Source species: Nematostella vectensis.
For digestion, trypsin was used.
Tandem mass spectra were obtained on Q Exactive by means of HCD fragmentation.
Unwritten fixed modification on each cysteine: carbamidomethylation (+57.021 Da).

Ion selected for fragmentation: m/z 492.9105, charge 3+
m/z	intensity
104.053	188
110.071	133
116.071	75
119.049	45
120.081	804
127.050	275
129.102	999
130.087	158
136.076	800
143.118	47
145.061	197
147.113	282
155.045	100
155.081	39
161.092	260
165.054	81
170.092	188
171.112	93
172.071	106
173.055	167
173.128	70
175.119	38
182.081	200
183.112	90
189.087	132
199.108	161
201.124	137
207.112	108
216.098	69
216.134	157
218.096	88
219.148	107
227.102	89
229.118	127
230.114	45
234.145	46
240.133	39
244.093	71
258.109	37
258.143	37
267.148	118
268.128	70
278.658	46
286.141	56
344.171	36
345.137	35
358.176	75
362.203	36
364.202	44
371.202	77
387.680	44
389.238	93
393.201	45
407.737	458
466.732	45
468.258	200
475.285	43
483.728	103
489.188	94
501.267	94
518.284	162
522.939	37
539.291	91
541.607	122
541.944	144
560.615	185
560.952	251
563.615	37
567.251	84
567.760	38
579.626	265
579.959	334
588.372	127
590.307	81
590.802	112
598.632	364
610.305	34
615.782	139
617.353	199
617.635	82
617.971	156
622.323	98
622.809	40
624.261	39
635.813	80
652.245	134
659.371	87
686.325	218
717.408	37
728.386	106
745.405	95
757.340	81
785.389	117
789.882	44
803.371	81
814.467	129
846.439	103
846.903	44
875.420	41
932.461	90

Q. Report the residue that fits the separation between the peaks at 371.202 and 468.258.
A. A residue mass of 97.053, that of proline (P), matches the observed gap of 97.056.

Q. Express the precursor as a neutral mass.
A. 1475.710 Da [(m/z − 1.00728) × 3].

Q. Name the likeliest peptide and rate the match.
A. TSQEVFVM[+15.9949]APHSK (confidence 99%)

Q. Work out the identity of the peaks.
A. 104.053 is imm(M), 110.071 is imm(H), 120.081 is imm(F), 129.102 is y1-H2O, 130.087 is y1-NH3, 147.113 is y1, 161.092 is a2, 189.087 is b2, 216.134 is y2-H2O, 234.145 is y2, 345.137 is int(SQE), 371.202 is y3, 393.201 is y7(2+), 466.732 is y8(2+), 468.258 is y4, 539.291 is y5, 622.323 is y6-CH4SO, 635.813 is y11-H2O(2+), 686.325 is y6, 785.389 is y7, 932.461 is y8

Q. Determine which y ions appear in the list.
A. y1, y2, y3, y4, y5, y6, y7 and y8.

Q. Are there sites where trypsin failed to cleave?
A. No missed sites.

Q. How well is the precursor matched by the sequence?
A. We calculate m/z 492.9099, so the error is +1.2 ppm.

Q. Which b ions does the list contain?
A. b2.